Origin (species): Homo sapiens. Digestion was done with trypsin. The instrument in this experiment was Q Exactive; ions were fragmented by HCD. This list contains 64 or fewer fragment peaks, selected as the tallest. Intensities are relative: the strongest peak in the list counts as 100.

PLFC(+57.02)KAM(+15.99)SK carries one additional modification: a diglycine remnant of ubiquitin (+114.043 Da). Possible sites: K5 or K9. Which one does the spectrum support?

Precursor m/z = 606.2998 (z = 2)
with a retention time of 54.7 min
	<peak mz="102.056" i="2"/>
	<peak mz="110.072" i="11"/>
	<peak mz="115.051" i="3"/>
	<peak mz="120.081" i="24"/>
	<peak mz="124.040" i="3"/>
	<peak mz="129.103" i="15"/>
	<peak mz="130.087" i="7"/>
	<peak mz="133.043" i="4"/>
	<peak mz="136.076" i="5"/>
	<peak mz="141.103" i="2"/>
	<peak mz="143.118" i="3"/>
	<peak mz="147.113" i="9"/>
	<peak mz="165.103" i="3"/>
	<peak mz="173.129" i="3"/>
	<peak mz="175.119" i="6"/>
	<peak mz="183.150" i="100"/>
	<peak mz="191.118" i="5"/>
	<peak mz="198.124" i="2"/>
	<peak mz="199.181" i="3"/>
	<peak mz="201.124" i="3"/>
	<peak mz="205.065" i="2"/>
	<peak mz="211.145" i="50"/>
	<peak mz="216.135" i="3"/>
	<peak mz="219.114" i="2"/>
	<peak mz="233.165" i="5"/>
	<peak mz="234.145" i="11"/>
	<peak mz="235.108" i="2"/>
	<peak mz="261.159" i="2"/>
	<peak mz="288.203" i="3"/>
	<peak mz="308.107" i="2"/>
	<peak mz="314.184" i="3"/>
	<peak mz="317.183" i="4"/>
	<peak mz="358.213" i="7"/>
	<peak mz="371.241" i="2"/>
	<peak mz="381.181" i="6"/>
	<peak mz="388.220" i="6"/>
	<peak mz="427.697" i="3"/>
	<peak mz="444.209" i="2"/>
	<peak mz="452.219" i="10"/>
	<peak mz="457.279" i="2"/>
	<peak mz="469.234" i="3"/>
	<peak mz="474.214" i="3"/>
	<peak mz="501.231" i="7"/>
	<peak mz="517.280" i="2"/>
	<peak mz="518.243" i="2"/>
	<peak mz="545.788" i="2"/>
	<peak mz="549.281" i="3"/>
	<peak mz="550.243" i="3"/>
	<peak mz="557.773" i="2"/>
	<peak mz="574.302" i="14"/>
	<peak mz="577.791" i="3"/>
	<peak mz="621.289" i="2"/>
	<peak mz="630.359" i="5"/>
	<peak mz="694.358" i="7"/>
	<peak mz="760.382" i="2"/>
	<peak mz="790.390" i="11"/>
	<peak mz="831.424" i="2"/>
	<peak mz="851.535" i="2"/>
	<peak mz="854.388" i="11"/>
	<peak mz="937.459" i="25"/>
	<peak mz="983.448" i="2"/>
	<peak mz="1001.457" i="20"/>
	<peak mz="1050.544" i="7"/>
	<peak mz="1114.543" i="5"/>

The peptide is PLFC(+57.02)K(+114.04)AM(+15.99)SK, with the modification on K5. A modification at K5 accounts for y1 at 147.113, y2 at 234.145 and y4 at 452.219, whereas one at K9 does not.

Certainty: firm, 99%
Fragment ions:
imm(F)	120.081
y1-H2O	129.103
y1-NH3	130.087
imm(C(cam))	133.043
y1	147.113
a2	183.150
b2	211.145
y2-H2O	216.135
LF-CO internal	233.165
y2	234.145
LF internal	261.159
FC(+57.02) internal	308.107
K(+114.04)A internal	314.184
y3-CH4SO	317.183
b3	358.213
y3	381.181
y4-CH4SO	388.220
y6^2+	427.697
y4	452.219
y7-CH4SO^2+	469.234
C(+57.02)K(+114.04)A internal	474.214
y7^2+	501.231
b4	518.243
FC(+57.02)K(+114.04) internal	550.243
y8^2+	557.773
prec-CH4SO^2+	574.302
y5-CH4SO	630.359
y5	694.358
b5	760.382
y6-CH4SO	790.390
b6	831.424
y6	854.388
y7-CH4SO	937.459
y7-H2O	983.448
y7	1001.457
y8-CH4SO	1050.544
y8	1114.543